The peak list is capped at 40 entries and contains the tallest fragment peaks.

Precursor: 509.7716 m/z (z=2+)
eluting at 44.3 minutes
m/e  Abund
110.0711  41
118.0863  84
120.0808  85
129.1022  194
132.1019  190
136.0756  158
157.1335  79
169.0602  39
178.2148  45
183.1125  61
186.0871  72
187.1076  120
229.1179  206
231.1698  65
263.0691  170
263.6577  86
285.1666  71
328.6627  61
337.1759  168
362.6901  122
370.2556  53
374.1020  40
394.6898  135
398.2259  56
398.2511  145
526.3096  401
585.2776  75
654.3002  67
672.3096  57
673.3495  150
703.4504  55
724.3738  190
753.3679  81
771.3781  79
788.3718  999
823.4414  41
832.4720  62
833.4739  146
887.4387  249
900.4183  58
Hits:
1) RQLQM[Oxidation]DVI, 99%
Modified residues: oxidation on M5
Calculated monoisotopic mass: 1017.5277 Da
Share of listed intensity explained: 60%
Bond coverage: 6 of 7
Species: Homo sapiens
Fragment annotation: 132.1019 [y1], 231.1698 [y2], 263.0691 [internal M[Oxidation]D], 263.6577 [b4²⁺], 285.1666 [b2], 328.6627 [b5-NH3²⁺], 337.1759 [b5²⁺], 370.2556 [a3], 394.6898 [b6²⁺], 398.2511 [b3], 526.3096 [b4], 673.3495 [b5], 724.3738 [b6-CH4SO], 788.3718 [b6], 823.4414 [b7-CH4SO], 887.4387 [b7]

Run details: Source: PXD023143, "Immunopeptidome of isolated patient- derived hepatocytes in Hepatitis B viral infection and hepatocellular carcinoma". Material from Homo sapiens was analysed. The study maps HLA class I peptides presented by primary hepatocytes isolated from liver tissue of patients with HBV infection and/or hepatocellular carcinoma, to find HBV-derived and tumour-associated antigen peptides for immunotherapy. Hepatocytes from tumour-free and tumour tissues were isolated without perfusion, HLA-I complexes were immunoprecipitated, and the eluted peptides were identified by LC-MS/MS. Sample details: extract: HLA-I bound peptides (immunoprecipitation). No digest: the peptides were measured without adding a protease. Which instrument and fragmentation? Orbitrap Fusion Lumos and HCD.